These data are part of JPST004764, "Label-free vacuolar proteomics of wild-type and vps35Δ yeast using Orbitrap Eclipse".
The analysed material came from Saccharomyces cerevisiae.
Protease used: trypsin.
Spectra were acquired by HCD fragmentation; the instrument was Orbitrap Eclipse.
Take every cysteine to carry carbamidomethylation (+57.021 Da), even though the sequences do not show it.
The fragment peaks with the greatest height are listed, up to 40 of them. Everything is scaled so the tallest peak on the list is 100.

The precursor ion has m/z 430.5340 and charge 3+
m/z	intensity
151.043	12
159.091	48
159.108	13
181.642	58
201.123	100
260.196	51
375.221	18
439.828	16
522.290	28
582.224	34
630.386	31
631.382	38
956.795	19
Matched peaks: y2 +LK (260.196), y3 +D (375.221), y4 +F (522.290), b6 (582.224), imm. W (159.091)
Top hit: AGHSNDWFDLK
Probability correct: 0.90
PTMs: none | Calculated mass: 1288.5836 Da | Mass error: -2.7 ppm | Intensity explained: 38% | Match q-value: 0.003 | Observed mass: 1288.580 Da | Order not shown by the fragments: A1-D6, L10-K11